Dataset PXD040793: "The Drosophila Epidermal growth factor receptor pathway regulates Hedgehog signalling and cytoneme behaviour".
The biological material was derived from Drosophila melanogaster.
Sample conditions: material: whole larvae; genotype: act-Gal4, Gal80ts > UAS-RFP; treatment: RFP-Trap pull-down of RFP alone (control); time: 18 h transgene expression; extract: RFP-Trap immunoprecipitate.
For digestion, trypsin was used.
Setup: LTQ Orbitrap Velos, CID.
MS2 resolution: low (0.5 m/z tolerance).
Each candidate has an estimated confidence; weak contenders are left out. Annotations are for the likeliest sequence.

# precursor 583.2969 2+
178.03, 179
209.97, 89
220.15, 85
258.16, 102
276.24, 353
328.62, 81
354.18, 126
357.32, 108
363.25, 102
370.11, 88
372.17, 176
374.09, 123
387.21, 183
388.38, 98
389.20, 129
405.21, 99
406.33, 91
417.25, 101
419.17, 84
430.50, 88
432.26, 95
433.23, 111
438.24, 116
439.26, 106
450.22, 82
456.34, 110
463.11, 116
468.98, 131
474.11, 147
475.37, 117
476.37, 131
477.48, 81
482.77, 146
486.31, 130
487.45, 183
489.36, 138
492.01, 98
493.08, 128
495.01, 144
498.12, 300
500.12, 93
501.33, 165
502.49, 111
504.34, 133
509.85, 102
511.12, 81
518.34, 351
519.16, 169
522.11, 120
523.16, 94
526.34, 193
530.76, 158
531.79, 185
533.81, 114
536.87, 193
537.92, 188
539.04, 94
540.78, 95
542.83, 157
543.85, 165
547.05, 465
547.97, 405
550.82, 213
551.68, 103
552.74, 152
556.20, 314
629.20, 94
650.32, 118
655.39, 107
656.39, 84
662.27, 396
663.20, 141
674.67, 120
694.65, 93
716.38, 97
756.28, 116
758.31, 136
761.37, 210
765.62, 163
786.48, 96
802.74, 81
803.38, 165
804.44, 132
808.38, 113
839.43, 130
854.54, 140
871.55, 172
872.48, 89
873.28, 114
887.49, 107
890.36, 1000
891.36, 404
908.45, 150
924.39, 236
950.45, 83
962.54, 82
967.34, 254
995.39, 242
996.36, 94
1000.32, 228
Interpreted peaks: 374.09 (y3 +VQK) | 489.36 (y4 +D) | 716.38 (y6 +LN) | 803.38 (y7 +S) | 890.36 (y8 +S) | 276.24 (b2 +FQ) | 363.25 (b3 +S) | 450.22 (b4 +S) | 258.16 (b2-H2O or y2-NH3)
Best match: FQSSLNDVQK
Match probability: 98%
Not ruled out: none found
PTMs: none | Calculated mass: 1164.5775 Da | Error: +1.5 ppm | Protein: GH01188p (Dmel\CG5886, Q9VBL3) | Species: Drosophila melanogaster | Observed mass: 1164.579 Da | Order not shown by the fragments: F1-Q2, L5-N6, V8-K10